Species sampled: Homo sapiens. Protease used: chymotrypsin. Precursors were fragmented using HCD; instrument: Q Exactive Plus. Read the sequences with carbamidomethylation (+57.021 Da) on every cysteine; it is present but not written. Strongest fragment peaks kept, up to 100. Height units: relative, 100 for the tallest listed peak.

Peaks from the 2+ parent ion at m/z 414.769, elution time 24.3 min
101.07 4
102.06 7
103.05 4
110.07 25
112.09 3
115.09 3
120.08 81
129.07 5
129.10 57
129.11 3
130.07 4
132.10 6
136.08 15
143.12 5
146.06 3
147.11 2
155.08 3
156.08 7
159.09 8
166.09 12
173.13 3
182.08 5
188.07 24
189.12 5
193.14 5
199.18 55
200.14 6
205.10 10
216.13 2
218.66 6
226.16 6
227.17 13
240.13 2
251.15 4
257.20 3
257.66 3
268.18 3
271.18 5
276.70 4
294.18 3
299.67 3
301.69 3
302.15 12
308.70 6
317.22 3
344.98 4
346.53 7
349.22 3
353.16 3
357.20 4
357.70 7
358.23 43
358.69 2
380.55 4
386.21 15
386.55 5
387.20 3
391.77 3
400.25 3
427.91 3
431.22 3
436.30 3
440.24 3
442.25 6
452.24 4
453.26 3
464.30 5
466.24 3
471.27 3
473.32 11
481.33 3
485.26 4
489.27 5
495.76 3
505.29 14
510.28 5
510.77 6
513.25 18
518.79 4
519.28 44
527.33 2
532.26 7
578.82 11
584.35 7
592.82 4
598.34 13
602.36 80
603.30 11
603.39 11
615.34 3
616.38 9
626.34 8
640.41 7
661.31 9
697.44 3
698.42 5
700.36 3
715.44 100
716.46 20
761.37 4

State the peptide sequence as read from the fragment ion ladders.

A precursor at m/z 414.769 with charge 2+ means a neutral mass of 827.523 Da.

y ions: C-terminus first, starting mass water plus a proton (19.018):
y1 132.10: +113.08 = L/I
y2 189.12: +57.02 = G
y3 317.22: +128.10 = K
y4 473.32: +156.10 = R
y5 602.36: +129.04 = E
y6 715.44: +113.08 = L/I
Step from the last y ion to MH+: 113.09 = L/I

b series from the N-terminal end, starting value H+ (1.007):
b2 227.17: +226.16 = tentatively L/I + L/I
b ion 640.41: +413.24 = a gap of unknown composition
b ion 697.44: +57.03 = G
The whole peptide (MH+ - H2O) lies 113.08 above the last b ion, matching L/I

For the matched peptide, ILERKGL, the calculated mass is 827.523 Da. Note that the steps do not separate L from I.

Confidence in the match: 98%
Matched peaks: 102.06 = Imm-E; 112.09 = Imm-R-NH3; 132.10 = y1; 189.12 = y2; 199.18 = a2; 227.17 = b2; 301.69 = y5²⁺; 317.22 = y3; 349.22 = b6²⁺; 358.23 = y6²⁺; 471.27 = internal ERKG; 473.32 = y4; 584.35 = y5-H2O; 602.36 = y5; 640.41 = b5; 697.44 = b6; 698.42 = y6-NH3; 715.44 = y6